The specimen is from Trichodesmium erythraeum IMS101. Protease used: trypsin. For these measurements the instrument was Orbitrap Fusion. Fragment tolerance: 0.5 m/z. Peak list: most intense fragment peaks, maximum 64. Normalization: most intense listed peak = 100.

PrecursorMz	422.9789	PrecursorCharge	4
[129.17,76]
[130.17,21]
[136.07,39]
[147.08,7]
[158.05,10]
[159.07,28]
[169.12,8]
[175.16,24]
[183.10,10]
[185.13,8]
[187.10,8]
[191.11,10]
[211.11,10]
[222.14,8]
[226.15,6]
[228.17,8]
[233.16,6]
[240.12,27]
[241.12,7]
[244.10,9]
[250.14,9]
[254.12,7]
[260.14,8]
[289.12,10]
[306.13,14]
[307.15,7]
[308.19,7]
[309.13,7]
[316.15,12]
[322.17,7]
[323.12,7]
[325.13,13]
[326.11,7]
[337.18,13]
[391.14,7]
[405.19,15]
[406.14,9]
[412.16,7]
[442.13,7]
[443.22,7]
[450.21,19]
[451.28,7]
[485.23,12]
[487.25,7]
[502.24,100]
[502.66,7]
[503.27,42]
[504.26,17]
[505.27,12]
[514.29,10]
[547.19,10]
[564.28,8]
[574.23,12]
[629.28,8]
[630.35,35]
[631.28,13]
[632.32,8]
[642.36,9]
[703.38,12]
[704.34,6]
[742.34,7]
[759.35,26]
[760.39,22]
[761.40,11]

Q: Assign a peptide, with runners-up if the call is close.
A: QKPLNYWEKPVMR [high, 99%]

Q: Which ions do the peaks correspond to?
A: 175.16 [y1], 306.13 [y2], 405.19 [y3], 502.24 [y4], 630.35 [y5], 759.35 [y6], 129.17 [b2++], 158.05 [y1-NH3], 289.12 [y2-NH3], 485.23 [y4-NH3], 742.34 [y6-NH3], 240.12 [b2-NH3], 337.18 [b3-NH3], 450.21 [b4-NH3], 564.28 [b5-NH3], 316.15 [y7+++ or y5++], 136.07 [Imm-Y], 159.07 [Imm-W], 451.28 [b4-NH3 isotope], 631.28 [y5 isotope]

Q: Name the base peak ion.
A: The identity of the m/z 502.24 peak is y4: the last 4 residues (PVMR), charge 1+.